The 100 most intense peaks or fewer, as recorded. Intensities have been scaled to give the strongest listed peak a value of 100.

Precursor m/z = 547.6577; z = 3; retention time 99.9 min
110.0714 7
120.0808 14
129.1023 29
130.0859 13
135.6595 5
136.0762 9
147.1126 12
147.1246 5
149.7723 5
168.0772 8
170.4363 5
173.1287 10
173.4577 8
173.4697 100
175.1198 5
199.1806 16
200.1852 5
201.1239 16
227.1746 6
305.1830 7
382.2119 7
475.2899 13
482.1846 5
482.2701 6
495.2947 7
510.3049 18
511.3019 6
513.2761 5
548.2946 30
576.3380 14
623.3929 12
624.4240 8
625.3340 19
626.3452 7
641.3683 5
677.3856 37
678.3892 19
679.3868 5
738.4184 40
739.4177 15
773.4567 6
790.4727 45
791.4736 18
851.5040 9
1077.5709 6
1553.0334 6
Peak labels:
y_1 147.11
y_5 475.29
y_6 576.34
y_7 677.39
y_8 790.47
b_6 625.33
b_7 738.42
b_8 851.50
y_1-H2O 129.10
y_1-NH3 130.09
a_2 201.12
int. PGNL 382.21
int. PGNLL 495.29
y_7 iso1 678.39
y_7 iso2 679.39
b_7 iso1 739.42
y_8 iso1 791.47
Potential peptides:
1. DIKPGNLLLTTGGTLK (confidence 90%)
Molecular formula: C73H129N19O23 | Error: +0.2 ppm | Bonds covered: 7 of 15 | Taxon: Homo sapiens | Precursor neutral mass: 1639.951 Da

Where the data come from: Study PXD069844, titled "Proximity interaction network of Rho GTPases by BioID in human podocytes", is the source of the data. The sample under study is from Homo sapiens. Sample details: material: immortalized podocytes, streptavidin pulldown; treatment: BioID bait Rac1; genotype: nucleotide-free mutant. For digestion, trypsin was used. The experiment used Orbitrap Fusion as its mass spectrometer.